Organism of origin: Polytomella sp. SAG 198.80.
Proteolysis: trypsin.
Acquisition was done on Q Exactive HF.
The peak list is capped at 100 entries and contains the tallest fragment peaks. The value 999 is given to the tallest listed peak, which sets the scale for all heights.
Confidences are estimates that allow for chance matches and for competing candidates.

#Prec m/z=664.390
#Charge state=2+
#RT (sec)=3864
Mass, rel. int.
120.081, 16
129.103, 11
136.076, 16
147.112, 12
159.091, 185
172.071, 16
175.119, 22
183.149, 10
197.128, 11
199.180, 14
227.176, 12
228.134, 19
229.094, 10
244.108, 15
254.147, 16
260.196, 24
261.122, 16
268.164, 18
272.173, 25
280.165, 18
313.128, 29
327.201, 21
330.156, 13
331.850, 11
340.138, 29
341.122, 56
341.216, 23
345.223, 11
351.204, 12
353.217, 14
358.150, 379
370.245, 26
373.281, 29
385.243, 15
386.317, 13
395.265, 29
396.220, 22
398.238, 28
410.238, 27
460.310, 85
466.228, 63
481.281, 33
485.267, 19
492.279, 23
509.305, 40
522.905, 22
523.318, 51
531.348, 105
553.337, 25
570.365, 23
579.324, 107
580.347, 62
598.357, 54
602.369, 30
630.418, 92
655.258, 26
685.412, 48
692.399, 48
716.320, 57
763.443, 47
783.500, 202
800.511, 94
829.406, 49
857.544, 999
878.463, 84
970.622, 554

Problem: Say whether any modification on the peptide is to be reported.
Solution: Negative.

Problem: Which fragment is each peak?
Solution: 147.112 is y1, 260.196 is y2, 373.281 is y3, 460.310 is y4, 531.348 is y5, 630.418 is y6, 857.544 is y9, 970.622 is y10, 172.071 is b2, 358.150 is b3, 129.103 is y1-H2O, 783.500 is y8-NH3, 598.357 is y12-H2O++, 340.138 is b3-H2O, 341.122 is b3-NH3, 330.156 is a3, 199.180 is int. LL-CO, 227.176 is int. LL, 228.134 is int. IGG, 244.108 is int. GW, 327.201 is int. GGLV, 341.216 is int. IGGL, 385.243 is int. ASLL, 159.091 is immonium W

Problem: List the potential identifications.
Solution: NGWIGGLVASLLK
Estimated confidence: 99%
Other possibilities: -

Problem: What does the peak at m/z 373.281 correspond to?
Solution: The peak at m/z 373.281 comes from y3, that is, the last 3 residues (LLK), charge 1+.

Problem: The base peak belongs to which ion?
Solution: What appears at m/z 857.544 is y9, namely the last 9 residues (GGLVASLLK), charge 1+.